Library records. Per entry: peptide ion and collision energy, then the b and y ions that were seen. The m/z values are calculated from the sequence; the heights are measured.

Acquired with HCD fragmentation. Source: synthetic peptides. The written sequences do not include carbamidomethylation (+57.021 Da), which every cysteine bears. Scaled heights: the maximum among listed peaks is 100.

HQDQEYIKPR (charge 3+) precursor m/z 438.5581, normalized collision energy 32
175.119=30 <y1>
200.637=3 <y3^2>
255.109=4 <b4^2>
257.179=6 <y4^2>
266.125=27 <b2>
272.172=85 <y2>
319.630=5 <b5^2>
338.711=19 <y5^2>
381.152=21 <b3>
400.267=100 <y3>
509.210=46 <b4>
513.351=97 <y4>
524.775=8 <y8^2>
588.804=6 <y9^2>
638.253=77 <b5>
676.414=49 <y5>
801.316=25 <b6>
805.457=17 <y6>
933.515=4 <y7>

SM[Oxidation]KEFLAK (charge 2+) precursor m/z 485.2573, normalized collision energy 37
147.113=100 <y1>
218.150=89 <y2>
235.075=30 <b2>
331.234=29 <y3>
363.170=7 <b3>
368.224=16 <y6^2>
441.741=10 <y7^2>
478.302=45 <y4>
492.212=15 <b4>
607.345=73 <y5>
639.281=18 <b5>
735.440=99 <y6>
752.365=4 <b6>

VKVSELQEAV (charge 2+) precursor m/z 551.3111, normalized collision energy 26
118.086=57 <y1>
189.123=56 <y2>
228.171=27 <b2>
318.166=12 <y3>
327.239=9 <b3>
328.703=1 <b6^2>
392.732=18 <b7^2>
414.271=9 <b4>
446.225=12 <y4>
457.253=51 <b8^2>
492.772=23 <b9^2>
543.314=19 <b5>
559.309=6 <y5>
656.398=31 <b6>
688.351=3 <y6>
784.456=48 <b7>
874.452=8 <y8>
913.499=100 <b8>
984.536=69 <b9>
1002.547=7 <y9>

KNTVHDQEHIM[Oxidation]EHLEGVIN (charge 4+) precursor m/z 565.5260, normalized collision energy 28
133.061=65 <y1>
243.145=1 <b2>
246.145=8 <y2>
344.193=1 <b3>
443.261=1 <b4>
476.728=1 <b8^2>
539.248=6 <b13^3>
545.257=3 <b9^2>
576.942=5 <b14^3>
580.320=1 <b5>
601.799=1 <b10^2>
619.956=17 <b15^3>
638.964=100 <b16^3>
639.304=91 <y16^3>
671.986=25 <b17^3>
672.986=5 <y17^3>
695.347=2 <b6>
709.681=2 <b18^3>
711.001=1 <y18^3>
739.838=1 <b12^2>
808.368=8 <b13^2>
864.910=2 <b14^2>
929.431=2 <b15^2>
957.942=13 <b16^2>
958.452=12 <y16^2>
1007.476=13 <b17^2>
1008.976=2 <y17^2>

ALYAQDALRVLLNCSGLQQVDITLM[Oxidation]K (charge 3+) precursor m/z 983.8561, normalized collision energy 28
147.113=17 <y1>
185.128=36 <b2>
294.148=63 <y2>
348.192=62 <b3>
407.232=36 <y3>
419.229=25 <b4>
501.772=57 <b9^2>
508.280=100 <y4>
547.287=7 <b5>
551.306=23 <b10^2>
607.848=11 <b11^2>
621.364=37 <y5>
662.314=11 <b6>
721.412=7 <b13^2>
733.352=7 <b7>
736.391=75 <y6>
754.876=5 <y13^2>
801.427=15 <b14^2>
811.897=5 <y14^2>
835.459=48 <y7>
846.436=7 <b8>
873.454=6 <b16^2>
963.518=47 <y8>
1002.537=32 <b9>
1052.566=8 <y18^2>
1091.577=39 <y9>
1101.605=48 <b10>
1109.108=6 <y19^2>
1202.140=8 <y21^2>
1204.661=10 <y10>
1214.689=71 <b11>
1261.682=31 <y11>
1266.170=11 <y22^2>
1327.773=48 <b12>
1348.714=23 <y12>
1383.220=3 <y24^2>
1441.816=28 <b13>
1508.745=5 <y13>
1601.847=6 <b14>
1622.788=10 <y14>
1688.879=3 <b15>
1735.872=4 <y15>
1745.900=5 <b16>
1858.984=5 <b17>

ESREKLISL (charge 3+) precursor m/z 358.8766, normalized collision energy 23
132.102=100 <y1>
219.134=34 <y2>
372.206=10 <b6^2>
428.748=12 <b7^2>
472.264=36 <b8^2>
473.290=16 <y8^2>
630.321=8 <b5>
743.405=7 <b6>

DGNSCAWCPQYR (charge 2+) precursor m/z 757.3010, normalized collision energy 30
173.056=7 <b2>
175.119=12 <y1>
287.099=12 <b3>
338.182=10 <y2>
374.131=18 <b4>
466.241=2 <y3>
534.161=3 <b5>
563.294=100 <y4>
605.198=6 <b6>
723.324=89 <y5>
791.278=6 <b7>
909.404=81 <y6>
951.308=4 <b8>
980.441=69 <y7>
1140.471=34 <y8>
1227.503=20 <y9>

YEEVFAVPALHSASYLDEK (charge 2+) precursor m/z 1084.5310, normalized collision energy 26
147.113=2 <y1>
276.155=11 <y2>
293.113=10 <b2>
391.182=4 <y3>
422.156=20 <b3>
504.266=3 <y4>
521.224=14 <b4>
665.836=6 <y12^2>
667.330=2 <y5>
668.293=7 <b5>
715.370=2 <y13^2>
739.330=34 <b6>
750.888=3 <y14^2>
754.362=3 <y6>
824.422=8 <y15^2>
825.399=4 <y7>
838.398=28 <b7>
873.957=5 <y16^2>
912.431=7 <y8>
938.478=5 <y17^2>
1006.488=1 <b9>
1011.478=1 <b18^2>
1049.490=10 <y9>
1119.572=2 <b10>
1162.574=3 <y10>
1233.611=2 <y11>
1256.631=2 <b11>
1330.664=100 <y12>
1343.663=1 <b12>
1414.700=1 <b13>
1429.732=11 <y13>
1500.769=8 <y14>
1647.838=5 <y15>

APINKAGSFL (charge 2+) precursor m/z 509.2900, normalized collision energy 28
132.102=11 <y1>
169.097=21 <b2>
279.170=8 <y2>
282.181=5 <b3>
370.208=1 <b8^2>
396.224=3 <b4>
423.224=1 <y4>
425.245=2 <y8^2>
443.743=4 <b9^2>
473.771=100 <y9^2>
494.261=2 <y5>
524.319=3 <b5>
595.356=2 <b6>
622.356=8 <y6>
652.378=1 <b7>
736.399=47 <y7>
739.410=6 <b8>
849.483=37 <y8>
886.478=8 <b9>
946.536=5 <y9>

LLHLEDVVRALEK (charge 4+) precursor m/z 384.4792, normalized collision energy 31
147.113=32 <y1>
276.155=6 <y2>
308.692=1 <y5^2>
358.227=14 <y6^2>
361.198=1 <b6^2>
364.234=36 <b3>
407.761=26 <y7^2>
436.914=100 <y11^3>
460.277=4 <y4>
465.274=19 <y8^2>
474.609=29 <y12^3>
477.318=2 <b4>
529.796=27 <y9^2>
538.317=2 <b9^2>
573.835=8 <b10^2>
586.338=71 <y10^2>
616.378=8 <y5>
654.867=14 <y11^2>
715.446=13 <y6>
721.388=5 <b6>
814.515=6 <y7>
929.541=20 <y8>
1058.584=8 <y9>

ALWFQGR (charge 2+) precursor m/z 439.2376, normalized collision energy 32
175.119=9 <y1>
185.128=13 <b2>
232.140=10 <y2>
254.137=1 <y4^2>
347.177=2 <y5^2>
360.199=31 <y3>
371.208=2 <b3>
403.719=1 <y6^2>
507.267=100 <y4>
693.347=99 <y5>
806.431=2 <y6>

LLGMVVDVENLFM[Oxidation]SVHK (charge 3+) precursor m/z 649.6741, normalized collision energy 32
147.113=17 <y1>
227.175=100 <b2>
284.172=35 <y2>
284.197=61 <b3>
382.692=4 <y6^2>
383.240=7 <y3>
415.237=9 <b4>
439.234=5 <y7^2>
470.272=36 <y4>
496.255=7 <y8^2>
514.306=9 <b5>
560.776=8 <y9^2>
610.311=18 <y10^2>
613.374=2 <b6>
617.308=36 <y5>
667.824=30 <y11^2>
717.358=69 <y12^2>
728.401=9 <b7>
764.376=91 <y6>
766.893=35 <y13^2>
832.413=9 <y14^2>
860.923=83 <y15^2>
877.460=31 <y7>
917.466=15 <y16^2>
956.512=2 <b9>
991.503=63 <y8>
1070.555=5 <b10>
1120.546=72 <y9>
1219.614=27 <y10>
1334.641=54 <y11>
1433.709=22 <y12>